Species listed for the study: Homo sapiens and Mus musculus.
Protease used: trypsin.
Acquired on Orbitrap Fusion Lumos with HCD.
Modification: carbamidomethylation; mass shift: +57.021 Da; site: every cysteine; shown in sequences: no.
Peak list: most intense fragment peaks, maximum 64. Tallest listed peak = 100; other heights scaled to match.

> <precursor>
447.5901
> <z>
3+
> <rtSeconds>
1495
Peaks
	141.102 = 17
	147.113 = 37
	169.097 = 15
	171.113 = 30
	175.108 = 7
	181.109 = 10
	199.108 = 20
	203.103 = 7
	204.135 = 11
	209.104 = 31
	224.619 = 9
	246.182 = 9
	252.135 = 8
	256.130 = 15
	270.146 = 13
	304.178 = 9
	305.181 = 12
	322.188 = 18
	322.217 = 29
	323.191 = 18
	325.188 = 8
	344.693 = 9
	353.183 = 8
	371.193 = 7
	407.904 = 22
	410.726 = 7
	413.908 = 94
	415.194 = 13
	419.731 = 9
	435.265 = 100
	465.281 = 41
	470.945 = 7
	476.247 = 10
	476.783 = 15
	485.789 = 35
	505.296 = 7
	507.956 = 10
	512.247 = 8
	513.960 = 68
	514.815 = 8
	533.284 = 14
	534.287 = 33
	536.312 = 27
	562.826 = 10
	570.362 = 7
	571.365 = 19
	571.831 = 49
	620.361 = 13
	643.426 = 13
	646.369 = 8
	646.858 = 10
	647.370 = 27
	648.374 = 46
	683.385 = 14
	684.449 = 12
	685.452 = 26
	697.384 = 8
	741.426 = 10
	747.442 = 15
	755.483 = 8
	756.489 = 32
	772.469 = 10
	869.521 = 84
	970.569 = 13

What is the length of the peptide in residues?
It has 13 residues.

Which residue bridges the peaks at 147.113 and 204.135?
Observed 57.022, residue mass 57.021, matched to glycine (G).

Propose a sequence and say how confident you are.
TPATTPEARVLGK (0.99)

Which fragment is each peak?
141.102 (internal PA-CO) | 147.113 (y1) | 169.097 (internal PA) | 171.113 (a2) | 175.108 (internal TT-CO) | 199.108 (b2) | 203.103 (internal TT) | 204.135 (y2) | 252.135 (b3-H2O) | 270.146 (b3) | 322.217 (y6++) | 353.183 (b4-H2O) | 371.193 (b4) | 413.908 (y12+++) | 435.265 (y8++) | 476.783 (y9-H2O++) | 485.789 (y9++) | 536.312 (y10++) | 562.826 (y11-H2O++) | 571.831 (y11++) | 620.361 (y12++) | 643.426 (y6) | 772.469 (y7) | 869.521 (y8) | 970.569 (y9)
Likely also present: HAIPNLVK, charge 2, m/z 446.27; its peaks: 209.104 (b2) | 246.182 (y2) | 322.188 (b3) | 533.284 (b5) | 570.362 (y5) | 646.369 (b6)